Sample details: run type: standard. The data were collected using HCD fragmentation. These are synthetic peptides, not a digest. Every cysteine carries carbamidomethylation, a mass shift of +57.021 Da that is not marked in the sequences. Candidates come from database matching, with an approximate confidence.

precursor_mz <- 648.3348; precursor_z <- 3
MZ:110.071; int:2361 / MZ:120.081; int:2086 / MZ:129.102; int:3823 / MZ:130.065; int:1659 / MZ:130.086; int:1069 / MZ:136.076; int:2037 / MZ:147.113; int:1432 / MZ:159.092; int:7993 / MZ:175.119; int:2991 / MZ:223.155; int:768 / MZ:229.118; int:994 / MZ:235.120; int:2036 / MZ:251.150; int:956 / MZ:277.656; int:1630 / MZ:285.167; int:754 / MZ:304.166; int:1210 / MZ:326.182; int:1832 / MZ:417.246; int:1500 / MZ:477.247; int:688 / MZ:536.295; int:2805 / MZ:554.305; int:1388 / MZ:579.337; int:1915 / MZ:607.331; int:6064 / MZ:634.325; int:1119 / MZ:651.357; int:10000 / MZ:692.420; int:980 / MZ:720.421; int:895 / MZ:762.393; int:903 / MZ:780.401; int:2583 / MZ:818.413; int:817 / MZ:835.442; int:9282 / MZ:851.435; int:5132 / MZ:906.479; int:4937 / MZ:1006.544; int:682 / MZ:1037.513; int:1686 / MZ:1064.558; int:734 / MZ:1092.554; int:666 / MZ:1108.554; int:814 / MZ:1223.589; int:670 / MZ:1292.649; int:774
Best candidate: RAGPPGALDAWAEPHLER (near certain)
Modifications: none
Formula: C86H131N27O25
Theoretical neutral mass: 1941.9809 Da
Precursor error: +0.8 ppm
Matched intensity: 86%
Neutral mass: 1941.983 Da
Residues the ladder does not order: R1-G3, P4-G6
Explained peaks:
110.071 H immonium
159.092 W immonium
175.119 y1
223.155 int HL-CO
229.118 int LD
235.120 int PH
251.150 int HL
277.656 y4++
285.167 b3
304.166 y2
326.182 y5++
417.246 y3
477.247 int EPHL
536.295 b6
554.305 y4
579.337 a7
607.331 b7
634.325 y5-NH3
651.357 y5
692.420 a8
720.421 b8
762.393 y6-H2O
780.401 y6
818.413 b9-NH3
835.442 b9
851.435 y7
906.479 b10
1037.513 y8
1064.558 a11
1092.554 b11
1108.554 y9
1223.589 y10
1292.649 b13